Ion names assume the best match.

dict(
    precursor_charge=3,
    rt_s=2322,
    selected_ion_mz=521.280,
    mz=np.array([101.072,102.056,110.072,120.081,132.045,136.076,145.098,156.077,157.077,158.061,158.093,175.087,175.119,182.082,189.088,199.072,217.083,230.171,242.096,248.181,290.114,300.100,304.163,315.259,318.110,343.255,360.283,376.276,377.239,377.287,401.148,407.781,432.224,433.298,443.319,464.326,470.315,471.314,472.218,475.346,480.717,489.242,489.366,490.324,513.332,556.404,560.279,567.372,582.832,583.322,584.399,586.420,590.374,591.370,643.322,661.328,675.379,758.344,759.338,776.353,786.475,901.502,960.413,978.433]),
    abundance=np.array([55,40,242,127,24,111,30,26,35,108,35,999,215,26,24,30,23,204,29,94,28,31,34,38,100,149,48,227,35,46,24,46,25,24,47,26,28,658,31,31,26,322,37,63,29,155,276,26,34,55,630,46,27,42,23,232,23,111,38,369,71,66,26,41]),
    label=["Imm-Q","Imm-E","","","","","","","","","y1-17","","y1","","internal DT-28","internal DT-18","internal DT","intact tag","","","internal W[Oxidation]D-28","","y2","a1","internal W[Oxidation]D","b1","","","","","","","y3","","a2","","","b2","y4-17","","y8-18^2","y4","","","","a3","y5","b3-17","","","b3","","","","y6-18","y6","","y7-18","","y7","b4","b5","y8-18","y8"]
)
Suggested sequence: [TMT6plex]-LQIW[Oxidation]DTAGQER
Est. probability: 55%
Other candidates: [TMT6plex]-LQLW[Oxidation]DTAGQER [30%]
These differ only by I and L, which have the same mass.
Precursor neutral mass: 1560.818 Da

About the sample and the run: The sample derives from Rattus norvegicus. Sample conditions: material: adenohypophysis; multiplexed conditions: negative control and GnRH (gonadorelin) treated. Proteins were proteolysed with trypsin. Data were collected with HCD fragmentation on Q Exactive HF.